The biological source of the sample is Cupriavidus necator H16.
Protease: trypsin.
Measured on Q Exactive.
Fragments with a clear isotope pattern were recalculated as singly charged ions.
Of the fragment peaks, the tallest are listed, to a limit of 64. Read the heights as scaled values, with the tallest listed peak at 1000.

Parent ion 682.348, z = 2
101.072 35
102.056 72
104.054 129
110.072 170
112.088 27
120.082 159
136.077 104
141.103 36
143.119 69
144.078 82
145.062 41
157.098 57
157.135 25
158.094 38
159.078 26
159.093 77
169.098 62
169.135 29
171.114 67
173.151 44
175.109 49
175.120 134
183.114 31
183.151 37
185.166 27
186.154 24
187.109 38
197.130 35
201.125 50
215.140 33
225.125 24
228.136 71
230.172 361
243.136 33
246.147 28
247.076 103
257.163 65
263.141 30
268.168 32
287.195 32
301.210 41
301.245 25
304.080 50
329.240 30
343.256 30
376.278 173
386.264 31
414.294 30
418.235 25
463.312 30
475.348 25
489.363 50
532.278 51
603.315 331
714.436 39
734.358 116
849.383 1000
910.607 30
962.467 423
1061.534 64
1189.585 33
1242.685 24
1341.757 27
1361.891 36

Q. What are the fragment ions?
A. b7 849.383 | b8 962.467 | cleaved tag 230.172 | b5 603.315 | immonium M 104.054 | b6 734.358 | internal-MD 247.076 | internal-VAG 228.136 | internal-VA-CO 143.119 | internal-VA 171.114 | b9 1061.534 | y2-H2O 157.098 | b4 532.278 | y2 175.109 | b11 1189.585 | b1 287.195 | b2 418.235

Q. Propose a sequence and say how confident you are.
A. [TMT6plex]-GMGGAMDLVAGVG
Conf.: 99%

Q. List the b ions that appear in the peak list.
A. b1, b2, b4, b5, b6, b7, b8, b9 and b11.

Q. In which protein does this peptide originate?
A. CoA transferase subunit B (H16_A1332, Q0KBZ9), residues 125 to 137.

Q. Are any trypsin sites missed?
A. No missed cleavages.

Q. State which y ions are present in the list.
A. y2.